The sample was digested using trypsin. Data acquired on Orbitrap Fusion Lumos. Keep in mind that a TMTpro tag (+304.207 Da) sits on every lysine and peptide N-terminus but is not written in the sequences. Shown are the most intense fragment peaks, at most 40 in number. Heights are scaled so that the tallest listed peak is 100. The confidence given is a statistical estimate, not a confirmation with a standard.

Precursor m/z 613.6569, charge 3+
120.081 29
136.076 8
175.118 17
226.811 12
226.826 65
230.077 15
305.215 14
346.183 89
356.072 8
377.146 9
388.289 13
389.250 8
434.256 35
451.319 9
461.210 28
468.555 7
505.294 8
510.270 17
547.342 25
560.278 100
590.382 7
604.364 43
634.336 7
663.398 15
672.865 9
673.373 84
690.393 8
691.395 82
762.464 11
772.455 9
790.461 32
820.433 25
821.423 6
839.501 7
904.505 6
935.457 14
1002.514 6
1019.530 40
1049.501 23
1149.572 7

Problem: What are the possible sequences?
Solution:
#1 ELGSVNDFIVDGNR (prob. 99%)

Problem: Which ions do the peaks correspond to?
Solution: imm F (120.08), y1 (175.12), internal ND (230.08), tag ion (305.22), y3 (346.18), internal NDF (377.15), b1 (434.26), y4 (461.21), b2 (547.34), y5 (560.28), b3 (604.36), a4 (663.40), b4 (691.40), a5 (762.46), b5-H2O (772.46), b5 (790.46), y7 (820.43), b6 (904.51), y8 (935.46), b7-NH3 (1002.51), b7 (1019.53), y9 (1049.50), b8-NH3 (1149.57)

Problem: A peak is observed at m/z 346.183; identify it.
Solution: The m/z 346.183 peak is y3, meaning the last 3 residues (GNR), charge 1+.

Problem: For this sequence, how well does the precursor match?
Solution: The mass error is -0.3 ppm, as the calculated m/z is 613.6571.

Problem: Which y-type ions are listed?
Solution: y1, y3, y4, y5, y7, y8 and y9.